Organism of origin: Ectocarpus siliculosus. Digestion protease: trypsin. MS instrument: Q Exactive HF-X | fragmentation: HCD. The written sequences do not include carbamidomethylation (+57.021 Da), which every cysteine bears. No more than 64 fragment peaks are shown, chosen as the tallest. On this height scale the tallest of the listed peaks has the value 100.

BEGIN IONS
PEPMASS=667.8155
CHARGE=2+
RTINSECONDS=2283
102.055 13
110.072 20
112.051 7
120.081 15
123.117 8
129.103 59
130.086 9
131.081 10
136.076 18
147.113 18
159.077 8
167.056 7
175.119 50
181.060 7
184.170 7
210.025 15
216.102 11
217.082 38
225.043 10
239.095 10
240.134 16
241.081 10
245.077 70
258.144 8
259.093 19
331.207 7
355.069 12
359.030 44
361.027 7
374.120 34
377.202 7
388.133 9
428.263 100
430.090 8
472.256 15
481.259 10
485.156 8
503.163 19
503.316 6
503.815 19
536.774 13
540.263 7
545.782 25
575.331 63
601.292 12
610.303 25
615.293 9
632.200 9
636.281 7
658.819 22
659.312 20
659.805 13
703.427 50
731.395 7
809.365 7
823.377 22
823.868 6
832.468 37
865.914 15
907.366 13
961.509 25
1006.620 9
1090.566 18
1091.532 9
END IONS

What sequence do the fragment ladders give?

A neutral mass of 1333.616 Da follows from the precursor at m/z 667.8155 with charge 2+.

y ladder, starting at 19.018 for water plus a proton, read from the C-terminus:
y1 175.119: +156.101 = R
y(n) 331.207: +156.088 = a mass that would fit R, or G + V
y(n) 428.263: +97.056 = P
y(n) 575.331: +147.068 = F
y(n) 703.427: +128.096 = K
y(n) 832.468: +129.041 = E
y(n) 961.509: +129.041 = E
Step from the final y ion to the whole peptide (MH+): 373.11 = a gap of unknown composition

Reading the b ions from the N-terminus, with a proton (1.007) as the start:
b2 245.077: +244.070 = a mass that would fit D + E, or M(+15.99) + P
b3 374.120: +129.043 = E
b4 503.163: +129.043 = E
b5 632.200: +129.037 = E
b7 907.366: +275.166 = a mass that would fit F + K

These steps get as far as <gap 244.070>EEEKFP<gap 156.088>R, leaving the gaps open.

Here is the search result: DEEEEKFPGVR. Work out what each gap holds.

DE accounts for the 244.070 gap (calc. 244.070).
GV accounts for the 156.088 gap (calc. 156.090).
Its calculated mass is 1333.615 Da, and the precursor gives 1333.616.

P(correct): 0.99
Peaks accounted for:
* 102.055 = immonium E
* 120.081 = immonium F
* 175.119 = y1
* 217.082 = a2
* 240.134 = internal EK-H2O
* 241.081 = internal EE-H2O
* 245.077 = b2
* 258.144 = internal EK
* 259.093 = internal EE
* 331.207 = y3
* 374.120 = b3
* 388.133 = internal EEE
* 428.263 = y4
* 472.256 = y8-H2O^2
* 481.259 = y8^2
* 485.156 = b4-H2O
* 503.163 = b4
* 536.774 = y9-H2O^2
* 545.782 = y9^2
* 575.331 = y5
* 601.292 = y10-H2O^2
* 610.303 = y10^2
* 632.200 = b5
* 703.427 = y6
* 832.468 = y7
* 907.366 = b7
* 961.509 = y8